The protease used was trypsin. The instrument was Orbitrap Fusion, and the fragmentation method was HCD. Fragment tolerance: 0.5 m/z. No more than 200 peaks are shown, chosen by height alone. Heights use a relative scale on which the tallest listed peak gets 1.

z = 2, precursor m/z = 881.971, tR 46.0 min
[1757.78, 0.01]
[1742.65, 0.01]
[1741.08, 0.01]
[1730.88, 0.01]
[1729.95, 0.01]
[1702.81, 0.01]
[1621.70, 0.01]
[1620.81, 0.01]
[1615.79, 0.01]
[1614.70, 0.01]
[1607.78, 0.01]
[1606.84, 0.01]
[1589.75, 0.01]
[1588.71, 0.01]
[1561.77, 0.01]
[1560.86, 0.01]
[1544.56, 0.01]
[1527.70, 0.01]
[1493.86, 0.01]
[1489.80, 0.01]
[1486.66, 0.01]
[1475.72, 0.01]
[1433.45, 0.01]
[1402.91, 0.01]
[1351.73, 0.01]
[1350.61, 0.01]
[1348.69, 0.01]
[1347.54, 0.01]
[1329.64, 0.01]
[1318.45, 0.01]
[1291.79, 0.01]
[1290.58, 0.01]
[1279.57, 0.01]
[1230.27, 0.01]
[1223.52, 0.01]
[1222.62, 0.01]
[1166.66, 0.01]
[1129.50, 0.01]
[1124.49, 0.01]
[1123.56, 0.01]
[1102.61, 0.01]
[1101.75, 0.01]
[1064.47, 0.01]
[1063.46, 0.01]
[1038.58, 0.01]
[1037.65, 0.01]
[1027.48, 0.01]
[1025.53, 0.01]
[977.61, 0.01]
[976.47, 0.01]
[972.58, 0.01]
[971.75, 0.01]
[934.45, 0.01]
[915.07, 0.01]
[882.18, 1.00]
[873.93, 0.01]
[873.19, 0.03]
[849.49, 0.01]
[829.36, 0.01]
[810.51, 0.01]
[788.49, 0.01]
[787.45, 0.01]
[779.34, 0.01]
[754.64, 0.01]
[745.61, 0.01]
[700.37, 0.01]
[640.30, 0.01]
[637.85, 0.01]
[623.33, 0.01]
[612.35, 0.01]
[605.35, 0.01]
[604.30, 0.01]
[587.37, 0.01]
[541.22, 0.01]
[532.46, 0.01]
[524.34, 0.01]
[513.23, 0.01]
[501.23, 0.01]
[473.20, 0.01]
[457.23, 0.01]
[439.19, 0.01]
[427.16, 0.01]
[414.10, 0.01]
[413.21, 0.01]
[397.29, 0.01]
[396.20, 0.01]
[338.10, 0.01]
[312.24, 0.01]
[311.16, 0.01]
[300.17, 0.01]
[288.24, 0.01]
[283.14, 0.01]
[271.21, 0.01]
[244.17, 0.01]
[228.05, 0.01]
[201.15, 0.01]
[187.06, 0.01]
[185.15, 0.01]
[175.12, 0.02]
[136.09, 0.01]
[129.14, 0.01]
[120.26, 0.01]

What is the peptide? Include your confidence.
AGQRQVFFELNGQLR (prob. 99%)

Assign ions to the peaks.
129.14 = b2 | 175.12 = y1 | 288.24 = y2 | 396.20 = b4-NH3 | 413.21 = b4 | 473.20 = y4 | 513.23 = a5 | 532.46 = b9++ | 541.22 = b5 | 587.37 = y5 | 612.35 = a6 | 623.33 = b6-NH3 | 640.30 = b6 | 700.37 = y6 | 787.45 = b7 | 829.36 = y7 | 873.19 = precursor-H2O++ | 873.93 = precursor-NH3++ | 934.45 = b8 | 976.47 = y8 | 977.61 = y8 isotope | 1063.46 = b9 | 1064.47 = b9 isotope | 1123.56 = y9 | 1124.49 = y9 isotope | 1222.62 = y10 | 1223.52 = y10 isotope | 1290.58 = b11 | 1329.64 = b12-H2O | 1347.54 = b12 | 1350.61 = y11 | 1351.73 = y11 isotope | 1475.72 = b13 | 1489.80 = y12-NH3 | 1588.71 = b14 | 1589.75 = b14 isotope

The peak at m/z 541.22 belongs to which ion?
Ion: b5. m/z: 541.22. Corresponds to the first 5 residues (AGQRQ), charge 1+.

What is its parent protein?
Pyruvate carboxylase, mitochondrial (Pc, Q05920), residues 1071 to 1085; the same sequence is also encoded elsewhere (other genes: 1).

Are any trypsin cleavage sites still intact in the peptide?
Yes; the enzyme missed 1, after R4.